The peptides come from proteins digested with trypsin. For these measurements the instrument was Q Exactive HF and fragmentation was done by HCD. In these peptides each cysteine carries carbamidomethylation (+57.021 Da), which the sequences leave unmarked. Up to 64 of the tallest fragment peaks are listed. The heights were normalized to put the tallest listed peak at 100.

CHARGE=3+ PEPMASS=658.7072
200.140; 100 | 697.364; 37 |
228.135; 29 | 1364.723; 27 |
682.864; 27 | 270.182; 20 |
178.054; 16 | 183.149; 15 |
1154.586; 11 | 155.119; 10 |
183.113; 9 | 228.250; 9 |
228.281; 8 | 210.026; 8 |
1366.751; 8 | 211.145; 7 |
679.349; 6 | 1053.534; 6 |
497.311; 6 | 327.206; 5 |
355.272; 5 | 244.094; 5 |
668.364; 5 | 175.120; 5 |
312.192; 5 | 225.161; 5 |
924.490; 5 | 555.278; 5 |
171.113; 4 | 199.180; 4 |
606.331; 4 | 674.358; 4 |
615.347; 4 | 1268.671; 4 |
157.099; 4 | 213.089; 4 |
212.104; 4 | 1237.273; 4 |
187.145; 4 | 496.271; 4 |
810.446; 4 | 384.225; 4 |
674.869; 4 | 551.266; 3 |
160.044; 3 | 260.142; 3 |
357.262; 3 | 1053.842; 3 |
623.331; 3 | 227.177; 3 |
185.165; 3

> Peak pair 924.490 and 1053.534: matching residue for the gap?
Measured gap 129.044 versus residue mass 129.043: a match to glutamate (E).

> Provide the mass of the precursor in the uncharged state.
The calculation (m/z − 1.00728) × 3 returns 1973.100 Da.

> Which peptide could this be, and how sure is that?
- NIVGLIPLTENLPSGHATK, probability 99%

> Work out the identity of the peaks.
- 157.099: int. VG
- 171.113: int. GL
- 183.149: int. IP-28
- 199.180: int. LI-28
- 200.140: a2
- 211.145: int. IP
- 227.177: int. LI
- 228.135: b2
- 244.094: int. EN
- 270.182: int. IVG
- 312.192: int. PLT
- 327.206: b3
- 384.225: b4
- 497.311: b5
- 555.278: int. PLTEN
- 668.364: int. PLTENL
- 674.358: y13-17^2
- 679.349: y7-18
- 682.864: y13^2
- 697.364: y7
- 810.446: y8
- 924.490: y9
- 1053.534: y10
- 1154.586: y11
- 1364.723: y13

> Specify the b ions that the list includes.
b2, b3, b4 and b5.

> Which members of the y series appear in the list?
y7, y8, y9, y10, y11 and y13.